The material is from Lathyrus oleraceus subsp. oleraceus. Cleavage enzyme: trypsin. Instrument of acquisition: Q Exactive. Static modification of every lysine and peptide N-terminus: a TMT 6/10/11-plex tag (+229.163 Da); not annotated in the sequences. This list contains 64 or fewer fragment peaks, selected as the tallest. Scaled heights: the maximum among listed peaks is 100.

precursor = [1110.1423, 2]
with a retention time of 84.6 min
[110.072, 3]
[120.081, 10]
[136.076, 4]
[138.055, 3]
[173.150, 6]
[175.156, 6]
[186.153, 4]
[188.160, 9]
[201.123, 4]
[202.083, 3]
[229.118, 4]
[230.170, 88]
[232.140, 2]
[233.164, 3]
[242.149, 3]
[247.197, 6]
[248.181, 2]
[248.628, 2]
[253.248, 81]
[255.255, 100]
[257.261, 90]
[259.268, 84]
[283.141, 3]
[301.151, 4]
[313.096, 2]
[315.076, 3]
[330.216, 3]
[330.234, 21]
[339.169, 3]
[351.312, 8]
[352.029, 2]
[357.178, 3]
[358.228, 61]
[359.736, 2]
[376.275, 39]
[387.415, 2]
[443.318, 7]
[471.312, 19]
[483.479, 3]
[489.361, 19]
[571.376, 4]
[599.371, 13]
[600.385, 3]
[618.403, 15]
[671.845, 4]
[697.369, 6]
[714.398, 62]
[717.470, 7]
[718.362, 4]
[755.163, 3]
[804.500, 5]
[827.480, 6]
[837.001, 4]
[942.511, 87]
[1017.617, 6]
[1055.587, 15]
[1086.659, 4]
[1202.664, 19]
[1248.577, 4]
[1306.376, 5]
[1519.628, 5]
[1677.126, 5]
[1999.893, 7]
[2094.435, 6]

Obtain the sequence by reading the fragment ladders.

Precursor neutral mass is 2218.270 Da (m/z 1110.1423, charge state 2+).

For the y series, read from the C-terminus and start from water plus a proton (19.018):
y1 376.275: +357.257 = K(+229.16)
y2 489.361: +113.086 = L/I
y3 618.403: +129.042 = E
y4 717.470: +99.067 = V
y5 804.500: +87.030 = S
y7 1017.617: +213.117 = maybe G + R, or N + V; order not shown
Interval from the last y ion to the full peptide (MH+): 1201.66 = an unassigned stretch

b series, reading in from the N-terminus, initial value a proton (1.007):
b1 358.228: +357.221 = Q with the terminal +229.16
b2 471.312: +113.084 = L/I
b3 599.371: +128.059 = Q
b4 714.398: +115.027 = D
b5 827.480: +113.082 = L/I
b6 942.511: +115.031 = D
b7 1055.587: +113.076 = L/I
b8 1202.664: +147.077 = F

So far the sequence reads QLQDLDLF[gap 213.117]SVELK, with masses in place of the unread parts. Leu and Ile weigh the same, so both are written L.

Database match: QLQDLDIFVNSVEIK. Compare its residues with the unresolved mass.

- VN: calculated 213.111, observed 213.117
Whole peptide: calculated 2218.261 Da, measured 2218.270.

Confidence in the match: 0.99
Fragment annotation: tag ion at 230.170, b6 at 942.511, b4 at 714.398, b1 at 358.228, y1 at 376.275, a1 at 330.234, b2 at 471.312, b8 at 1202.664, y2 at 489.361, y3 at 618.403, b7 at 1055.587, b3 at 599.371, immonium F at 120.081, y4 at 717.470, a2 at 443.318, b5 at 827.480, b4-17 at 697.369, y7 at 1017.617, y5 at 804.500, VNS internal at 301.151, DL-28 internal at 201.123, DL internal at 229.118, a3 at 571.376, LQ internal at 242.149, y3-18 at 600.385, VNS-18 internal at 283.141, LQD internal at 357.178, NS internal at 202.083